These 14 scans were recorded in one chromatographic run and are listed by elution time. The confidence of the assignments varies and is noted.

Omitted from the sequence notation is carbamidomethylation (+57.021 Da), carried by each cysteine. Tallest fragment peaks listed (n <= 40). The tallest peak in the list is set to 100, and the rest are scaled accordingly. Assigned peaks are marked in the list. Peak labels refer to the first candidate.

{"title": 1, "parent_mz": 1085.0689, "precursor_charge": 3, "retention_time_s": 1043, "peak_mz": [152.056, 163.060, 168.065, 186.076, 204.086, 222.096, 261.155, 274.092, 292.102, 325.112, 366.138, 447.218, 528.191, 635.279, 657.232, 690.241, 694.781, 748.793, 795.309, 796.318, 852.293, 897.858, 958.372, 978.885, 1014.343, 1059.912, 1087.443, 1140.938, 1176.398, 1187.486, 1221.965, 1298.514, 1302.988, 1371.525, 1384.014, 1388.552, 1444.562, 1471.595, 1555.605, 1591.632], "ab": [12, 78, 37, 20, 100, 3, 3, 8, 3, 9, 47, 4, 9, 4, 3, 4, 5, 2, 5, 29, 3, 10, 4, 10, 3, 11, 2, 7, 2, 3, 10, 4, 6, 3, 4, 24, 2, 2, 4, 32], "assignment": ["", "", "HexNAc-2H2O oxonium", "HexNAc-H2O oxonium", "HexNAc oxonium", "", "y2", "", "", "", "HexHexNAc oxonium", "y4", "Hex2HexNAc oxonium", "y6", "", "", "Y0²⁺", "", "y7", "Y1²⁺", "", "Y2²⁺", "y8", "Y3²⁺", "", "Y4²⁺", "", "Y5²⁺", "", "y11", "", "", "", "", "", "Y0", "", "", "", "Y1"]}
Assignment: NSTGAYCGMGENK, glycosylated (about 1865 Da of glycan, composition uncertain) 0.90

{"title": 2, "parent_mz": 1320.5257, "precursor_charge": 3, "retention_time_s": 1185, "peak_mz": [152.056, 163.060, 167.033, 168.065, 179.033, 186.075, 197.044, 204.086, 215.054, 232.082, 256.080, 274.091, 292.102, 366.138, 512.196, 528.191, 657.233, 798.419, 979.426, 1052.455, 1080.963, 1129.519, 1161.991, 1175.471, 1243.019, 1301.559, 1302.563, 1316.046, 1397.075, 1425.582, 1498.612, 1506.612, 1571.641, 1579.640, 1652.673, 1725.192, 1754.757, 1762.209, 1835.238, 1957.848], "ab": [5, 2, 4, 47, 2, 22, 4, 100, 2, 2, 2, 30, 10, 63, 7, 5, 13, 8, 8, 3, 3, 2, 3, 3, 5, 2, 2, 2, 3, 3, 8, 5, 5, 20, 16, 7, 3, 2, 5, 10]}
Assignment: unassigned

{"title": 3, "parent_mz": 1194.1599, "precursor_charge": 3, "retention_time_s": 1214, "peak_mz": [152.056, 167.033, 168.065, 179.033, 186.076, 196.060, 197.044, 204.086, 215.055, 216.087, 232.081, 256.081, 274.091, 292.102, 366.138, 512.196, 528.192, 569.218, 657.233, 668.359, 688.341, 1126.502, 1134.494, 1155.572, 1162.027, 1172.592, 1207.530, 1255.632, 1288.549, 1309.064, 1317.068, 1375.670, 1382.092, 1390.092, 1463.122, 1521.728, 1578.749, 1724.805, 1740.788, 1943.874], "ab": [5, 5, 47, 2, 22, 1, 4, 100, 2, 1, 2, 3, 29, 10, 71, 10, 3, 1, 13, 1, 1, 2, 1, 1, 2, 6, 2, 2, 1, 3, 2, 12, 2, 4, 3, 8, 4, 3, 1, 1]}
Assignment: unassigned

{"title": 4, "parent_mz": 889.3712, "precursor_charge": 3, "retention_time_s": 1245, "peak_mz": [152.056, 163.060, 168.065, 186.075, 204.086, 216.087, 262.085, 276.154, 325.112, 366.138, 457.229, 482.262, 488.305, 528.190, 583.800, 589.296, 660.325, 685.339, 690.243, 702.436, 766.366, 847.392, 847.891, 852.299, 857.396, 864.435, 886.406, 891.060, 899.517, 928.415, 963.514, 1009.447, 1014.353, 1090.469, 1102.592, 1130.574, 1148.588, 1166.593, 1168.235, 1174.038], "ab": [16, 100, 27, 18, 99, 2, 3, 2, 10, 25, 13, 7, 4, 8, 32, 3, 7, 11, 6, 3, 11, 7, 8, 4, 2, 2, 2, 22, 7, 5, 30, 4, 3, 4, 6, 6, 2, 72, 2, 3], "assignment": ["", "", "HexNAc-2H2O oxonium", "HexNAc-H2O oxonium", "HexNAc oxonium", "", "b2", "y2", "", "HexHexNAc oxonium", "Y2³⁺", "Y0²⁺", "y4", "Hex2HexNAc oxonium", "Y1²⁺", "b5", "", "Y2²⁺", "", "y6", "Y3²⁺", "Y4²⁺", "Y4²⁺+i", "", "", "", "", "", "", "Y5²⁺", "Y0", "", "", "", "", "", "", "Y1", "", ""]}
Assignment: N(HexNAc2Hex8)M(ox)TLLVEK 0.90
Elemental formula: C105H180N12O64S | Bond coverage: 4 of 7

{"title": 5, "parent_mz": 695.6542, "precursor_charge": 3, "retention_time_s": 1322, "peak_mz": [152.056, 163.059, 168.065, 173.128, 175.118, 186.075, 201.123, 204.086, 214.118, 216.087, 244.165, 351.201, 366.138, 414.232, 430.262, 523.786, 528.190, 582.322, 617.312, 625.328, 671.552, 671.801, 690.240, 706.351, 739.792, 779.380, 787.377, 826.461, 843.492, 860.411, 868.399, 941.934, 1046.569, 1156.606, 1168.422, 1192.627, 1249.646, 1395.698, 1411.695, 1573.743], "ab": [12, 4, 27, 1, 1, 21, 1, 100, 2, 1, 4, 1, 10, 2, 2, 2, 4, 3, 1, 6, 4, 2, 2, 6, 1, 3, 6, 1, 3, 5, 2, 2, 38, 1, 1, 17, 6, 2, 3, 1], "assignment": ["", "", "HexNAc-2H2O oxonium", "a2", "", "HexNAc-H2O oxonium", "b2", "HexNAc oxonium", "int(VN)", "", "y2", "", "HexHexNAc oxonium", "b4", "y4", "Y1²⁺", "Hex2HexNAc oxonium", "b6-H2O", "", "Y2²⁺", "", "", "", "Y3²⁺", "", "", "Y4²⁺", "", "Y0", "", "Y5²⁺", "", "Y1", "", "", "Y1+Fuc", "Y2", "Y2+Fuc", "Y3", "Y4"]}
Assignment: TVN(HexNAc3Hex3Fuc1)VSVPK 0.90
Elemental formula: C85H145N13O46 | Bond coverage: 3 of 7

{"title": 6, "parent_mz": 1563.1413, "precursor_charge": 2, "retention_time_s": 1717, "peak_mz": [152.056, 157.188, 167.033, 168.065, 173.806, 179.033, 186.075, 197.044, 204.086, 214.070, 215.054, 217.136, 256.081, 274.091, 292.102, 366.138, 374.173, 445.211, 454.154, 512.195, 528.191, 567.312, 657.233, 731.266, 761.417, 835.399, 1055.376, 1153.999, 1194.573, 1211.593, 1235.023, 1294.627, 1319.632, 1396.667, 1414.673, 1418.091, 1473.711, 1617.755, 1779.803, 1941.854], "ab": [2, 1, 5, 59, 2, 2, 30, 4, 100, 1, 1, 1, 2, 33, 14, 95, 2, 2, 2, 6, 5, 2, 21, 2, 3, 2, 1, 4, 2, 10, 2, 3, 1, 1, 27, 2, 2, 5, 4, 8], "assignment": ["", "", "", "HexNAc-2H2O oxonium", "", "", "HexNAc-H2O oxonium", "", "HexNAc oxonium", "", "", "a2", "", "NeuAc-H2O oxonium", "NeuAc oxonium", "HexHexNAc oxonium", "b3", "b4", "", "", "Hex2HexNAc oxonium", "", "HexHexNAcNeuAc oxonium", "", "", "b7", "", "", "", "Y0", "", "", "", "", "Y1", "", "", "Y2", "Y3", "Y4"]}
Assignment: MLEAYNLTEK carrying about 1914 Da of N-glycan of unsettled composition 0.90

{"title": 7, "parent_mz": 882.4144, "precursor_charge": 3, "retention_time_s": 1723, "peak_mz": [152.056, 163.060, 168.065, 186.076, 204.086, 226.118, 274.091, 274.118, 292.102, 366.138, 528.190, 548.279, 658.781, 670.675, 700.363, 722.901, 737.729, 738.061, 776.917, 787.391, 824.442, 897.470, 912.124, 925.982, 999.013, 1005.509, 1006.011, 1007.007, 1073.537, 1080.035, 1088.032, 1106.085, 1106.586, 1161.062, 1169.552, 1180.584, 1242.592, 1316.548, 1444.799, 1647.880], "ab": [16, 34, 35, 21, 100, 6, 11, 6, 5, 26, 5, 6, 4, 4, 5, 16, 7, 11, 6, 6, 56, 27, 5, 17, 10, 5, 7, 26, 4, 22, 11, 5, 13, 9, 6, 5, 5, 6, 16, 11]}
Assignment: none found

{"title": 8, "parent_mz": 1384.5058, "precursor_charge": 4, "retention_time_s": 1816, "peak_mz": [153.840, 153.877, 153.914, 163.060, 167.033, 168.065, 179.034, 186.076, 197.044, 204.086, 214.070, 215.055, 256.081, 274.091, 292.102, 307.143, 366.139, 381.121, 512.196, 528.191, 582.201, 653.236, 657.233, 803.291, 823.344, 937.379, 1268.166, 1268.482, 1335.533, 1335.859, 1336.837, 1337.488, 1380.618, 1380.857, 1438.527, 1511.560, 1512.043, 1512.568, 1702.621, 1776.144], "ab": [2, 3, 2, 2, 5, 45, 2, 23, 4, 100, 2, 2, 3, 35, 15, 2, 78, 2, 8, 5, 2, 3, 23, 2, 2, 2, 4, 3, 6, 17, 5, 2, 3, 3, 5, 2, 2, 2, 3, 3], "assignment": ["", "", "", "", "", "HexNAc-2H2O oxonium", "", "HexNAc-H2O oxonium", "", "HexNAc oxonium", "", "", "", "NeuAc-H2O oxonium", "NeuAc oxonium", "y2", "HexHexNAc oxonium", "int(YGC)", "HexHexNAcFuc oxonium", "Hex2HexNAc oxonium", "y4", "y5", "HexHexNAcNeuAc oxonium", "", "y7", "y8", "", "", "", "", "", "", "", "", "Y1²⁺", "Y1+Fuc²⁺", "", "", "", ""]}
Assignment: CDYYGCNQTADDCLNGLACDCK plus an N-glycan near 2862 Da; its composition is open 0.90

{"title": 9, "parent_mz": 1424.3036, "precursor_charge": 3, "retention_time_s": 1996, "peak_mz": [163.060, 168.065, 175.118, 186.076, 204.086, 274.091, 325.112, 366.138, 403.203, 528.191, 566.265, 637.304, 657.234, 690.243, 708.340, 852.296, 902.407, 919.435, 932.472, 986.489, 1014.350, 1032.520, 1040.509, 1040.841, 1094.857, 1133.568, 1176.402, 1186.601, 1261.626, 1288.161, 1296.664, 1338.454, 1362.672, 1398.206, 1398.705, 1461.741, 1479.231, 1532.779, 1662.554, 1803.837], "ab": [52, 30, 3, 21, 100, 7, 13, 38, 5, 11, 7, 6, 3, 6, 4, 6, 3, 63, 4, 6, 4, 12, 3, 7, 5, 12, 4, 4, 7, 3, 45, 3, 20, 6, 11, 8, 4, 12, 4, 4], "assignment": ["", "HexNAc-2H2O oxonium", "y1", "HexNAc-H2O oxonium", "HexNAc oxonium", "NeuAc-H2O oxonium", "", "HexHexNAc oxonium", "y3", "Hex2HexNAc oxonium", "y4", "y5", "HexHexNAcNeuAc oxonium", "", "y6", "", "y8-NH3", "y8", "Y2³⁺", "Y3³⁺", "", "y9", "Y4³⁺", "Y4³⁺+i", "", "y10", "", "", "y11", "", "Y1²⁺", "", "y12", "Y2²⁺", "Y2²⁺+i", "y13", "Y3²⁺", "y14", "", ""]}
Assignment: VNLTTNTIAVTQTLPNAAYNNR plus an N-glycan near 1882 Da; its composition is open 0.90

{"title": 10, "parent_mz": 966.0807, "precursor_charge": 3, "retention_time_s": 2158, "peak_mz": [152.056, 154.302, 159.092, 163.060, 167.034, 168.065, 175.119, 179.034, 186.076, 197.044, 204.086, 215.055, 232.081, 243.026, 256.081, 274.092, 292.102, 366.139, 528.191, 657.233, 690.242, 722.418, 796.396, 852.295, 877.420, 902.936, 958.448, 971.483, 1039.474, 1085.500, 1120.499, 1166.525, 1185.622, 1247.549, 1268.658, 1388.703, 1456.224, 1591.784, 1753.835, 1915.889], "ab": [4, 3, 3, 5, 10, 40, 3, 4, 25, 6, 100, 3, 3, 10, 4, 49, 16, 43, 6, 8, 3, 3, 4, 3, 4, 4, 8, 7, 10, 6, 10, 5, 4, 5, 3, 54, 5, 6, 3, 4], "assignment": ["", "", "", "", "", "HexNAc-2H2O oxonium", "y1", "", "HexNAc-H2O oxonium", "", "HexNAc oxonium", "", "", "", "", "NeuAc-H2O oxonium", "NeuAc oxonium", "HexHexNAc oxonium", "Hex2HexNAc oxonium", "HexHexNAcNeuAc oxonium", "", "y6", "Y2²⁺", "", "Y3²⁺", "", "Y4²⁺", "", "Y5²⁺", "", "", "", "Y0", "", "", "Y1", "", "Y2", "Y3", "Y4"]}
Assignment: SYN(HexNAc3Hex5NeuAc1)VTSVLFR 0.90
Elemental formula: C119H190N18O64 | Bond coverage: 2 of 9

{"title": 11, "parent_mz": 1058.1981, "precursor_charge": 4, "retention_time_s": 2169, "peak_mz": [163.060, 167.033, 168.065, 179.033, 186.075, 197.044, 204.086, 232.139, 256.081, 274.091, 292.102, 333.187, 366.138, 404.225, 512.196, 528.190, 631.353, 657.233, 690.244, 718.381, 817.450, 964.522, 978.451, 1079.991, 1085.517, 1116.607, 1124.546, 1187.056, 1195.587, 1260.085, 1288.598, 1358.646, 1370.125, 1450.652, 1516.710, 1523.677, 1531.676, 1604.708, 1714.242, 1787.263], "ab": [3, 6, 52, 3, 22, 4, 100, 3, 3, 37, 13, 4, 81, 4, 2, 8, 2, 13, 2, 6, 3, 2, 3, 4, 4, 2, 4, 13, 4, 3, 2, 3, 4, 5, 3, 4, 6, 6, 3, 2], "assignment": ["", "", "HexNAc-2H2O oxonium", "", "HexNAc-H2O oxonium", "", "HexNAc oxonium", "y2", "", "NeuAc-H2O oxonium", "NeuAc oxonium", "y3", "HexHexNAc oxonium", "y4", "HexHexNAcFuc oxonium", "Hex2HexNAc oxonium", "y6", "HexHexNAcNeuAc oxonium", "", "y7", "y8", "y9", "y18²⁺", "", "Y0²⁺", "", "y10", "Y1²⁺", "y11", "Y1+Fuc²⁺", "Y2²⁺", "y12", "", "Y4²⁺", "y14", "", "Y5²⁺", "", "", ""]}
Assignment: ITPNNN(HexNAc4Hex5Fuc1NeuAc1)GTYACFVSNLATGR 0.90
Elemental formula: C171H273N33O88S | Bond coverage: 12 of 19

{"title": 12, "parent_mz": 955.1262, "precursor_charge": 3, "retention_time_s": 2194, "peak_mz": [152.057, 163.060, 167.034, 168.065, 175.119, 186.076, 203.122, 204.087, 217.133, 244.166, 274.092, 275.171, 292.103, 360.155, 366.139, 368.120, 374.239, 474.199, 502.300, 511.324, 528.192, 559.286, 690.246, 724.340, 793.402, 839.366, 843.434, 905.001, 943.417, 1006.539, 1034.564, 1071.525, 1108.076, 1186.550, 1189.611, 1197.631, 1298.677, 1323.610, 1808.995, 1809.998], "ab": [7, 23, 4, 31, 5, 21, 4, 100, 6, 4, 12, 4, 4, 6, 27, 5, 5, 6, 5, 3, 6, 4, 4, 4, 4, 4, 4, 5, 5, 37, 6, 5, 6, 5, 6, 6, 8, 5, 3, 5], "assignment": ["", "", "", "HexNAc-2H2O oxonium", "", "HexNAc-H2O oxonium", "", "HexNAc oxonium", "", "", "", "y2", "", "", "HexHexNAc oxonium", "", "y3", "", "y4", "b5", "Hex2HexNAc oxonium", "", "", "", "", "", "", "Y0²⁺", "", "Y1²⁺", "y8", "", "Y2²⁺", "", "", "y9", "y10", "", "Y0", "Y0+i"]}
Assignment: GLLNLTYYQQIQVQK plus an N-glycan near 1054 Da; its composition is open 0.90

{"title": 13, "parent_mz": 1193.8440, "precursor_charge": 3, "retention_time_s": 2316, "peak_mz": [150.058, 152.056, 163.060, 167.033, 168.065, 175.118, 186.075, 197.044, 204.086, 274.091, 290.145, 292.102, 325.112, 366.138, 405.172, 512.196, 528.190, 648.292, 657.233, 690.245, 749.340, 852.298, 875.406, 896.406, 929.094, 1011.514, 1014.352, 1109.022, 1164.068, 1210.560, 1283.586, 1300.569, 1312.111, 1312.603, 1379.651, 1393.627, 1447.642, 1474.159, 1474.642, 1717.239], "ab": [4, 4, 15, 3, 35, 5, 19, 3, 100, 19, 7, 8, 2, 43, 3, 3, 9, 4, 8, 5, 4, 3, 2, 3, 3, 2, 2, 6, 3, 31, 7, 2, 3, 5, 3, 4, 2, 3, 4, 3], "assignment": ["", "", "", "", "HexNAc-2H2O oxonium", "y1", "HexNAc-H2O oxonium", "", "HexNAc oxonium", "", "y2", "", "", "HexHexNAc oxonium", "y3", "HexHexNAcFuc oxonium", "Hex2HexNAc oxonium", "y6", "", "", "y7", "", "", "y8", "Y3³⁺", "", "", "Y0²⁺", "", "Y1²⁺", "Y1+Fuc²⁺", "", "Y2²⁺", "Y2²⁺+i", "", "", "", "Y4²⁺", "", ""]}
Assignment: SLGSGGSVSQLFSNFTGSVDDR carrying about 1362 Da of N-glycan of unsettled composition 0.90

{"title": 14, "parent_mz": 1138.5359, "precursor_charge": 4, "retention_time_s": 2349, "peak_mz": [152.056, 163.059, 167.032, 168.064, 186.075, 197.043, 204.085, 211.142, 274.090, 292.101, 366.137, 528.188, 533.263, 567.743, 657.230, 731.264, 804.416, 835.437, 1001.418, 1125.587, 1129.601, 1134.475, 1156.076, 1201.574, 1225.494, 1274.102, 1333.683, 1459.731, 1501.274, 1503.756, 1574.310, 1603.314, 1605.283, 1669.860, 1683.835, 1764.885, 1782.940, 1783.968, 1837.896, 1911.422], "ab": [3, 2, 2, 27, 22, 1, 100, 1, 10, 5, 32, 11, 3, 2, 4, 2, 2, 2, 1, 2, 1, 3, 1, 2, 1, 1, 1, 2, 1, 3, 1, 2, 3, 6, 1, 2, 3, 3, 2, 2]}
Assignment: no reliable match

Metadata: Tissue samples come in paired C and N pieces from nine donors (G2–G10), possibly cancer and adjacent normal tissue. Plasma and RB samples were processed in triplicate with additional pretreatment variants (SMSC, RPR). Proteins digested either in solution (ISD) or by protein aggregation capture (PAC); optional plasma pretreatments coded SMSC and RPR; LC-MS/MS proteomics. The protease here was trypsin. Fragmentation method: HCD.